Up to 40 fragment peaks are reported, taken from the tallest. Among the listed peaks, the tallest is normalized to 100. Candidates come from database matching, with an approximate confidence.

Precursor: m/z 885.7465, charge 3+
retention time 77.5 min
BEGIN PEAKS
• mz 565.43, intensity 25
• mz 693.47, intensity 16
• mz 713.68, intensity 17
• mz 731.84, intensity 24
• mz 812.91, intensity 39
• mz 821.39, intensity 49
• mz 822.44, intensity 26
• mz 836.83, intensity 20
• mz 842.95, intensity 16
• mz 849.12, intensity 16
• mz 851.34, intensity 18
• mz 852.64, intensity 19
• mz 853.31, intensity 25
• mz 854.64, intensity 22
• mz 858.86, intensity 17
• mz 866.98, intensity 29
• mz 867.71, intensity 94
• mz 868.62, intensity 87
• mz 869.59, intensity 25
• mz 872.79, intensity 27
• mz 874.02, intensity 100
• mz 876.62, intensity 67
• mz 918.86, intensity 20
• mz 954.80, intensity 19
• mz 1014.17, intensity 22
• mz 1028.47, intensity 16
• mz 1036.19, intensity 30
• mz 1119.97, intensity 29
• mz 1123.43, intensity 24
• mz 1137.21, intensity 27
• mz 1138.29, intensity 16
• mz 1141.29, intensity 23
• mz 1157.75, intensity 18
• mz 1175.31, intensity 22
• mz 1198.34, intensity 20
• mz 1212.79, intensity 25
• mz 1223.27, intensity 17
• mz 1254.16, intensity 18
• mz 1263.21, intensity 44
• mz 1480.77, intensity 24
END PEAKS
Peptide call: FISTEEADMILTEFFSTQFEGGR
Estimated confidence: 0.90
Modifications: none
Elemental formula: C119H175N27O40S
Theoretical neutral mass: 2654.2210 Da
Intensity explained: 17%
Protein match: Ribose 5-phosphate isomerase B (rpiB, A0AA46UEF5)
Species: Bacteroides thetaiotaomicron
Precursor neutral mass: 2654.218 Da
Interpreted peaks: 565.43 y5, 693.47 y6, 731.84 b13-H2O++, 1028.47 y9, 1119.97 b19++, 1175.31 y10 or b20-H2O++, 1198.34 y21++, 1212.79 b21++, 1480.77 b13

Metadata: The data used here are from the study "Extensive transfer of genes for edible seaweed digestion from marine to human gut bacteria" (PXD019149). The sample derives from Bacteroides thetaiotaomicron. Cells harvested in mid-exponential phase; soluble proteome by sonication, then SDS-PAGE with 10 gel slices and trypsin digestion; nano-UPLC C18 reversed-phase on LTQ-Orbitrap. Sample details: strain: 3731. The protease here was trypsin. The spectra come from LTQ Orbitrap Classic, and fragmentation was by CID. MS2 resolution: low (0.5 m/z tolerance).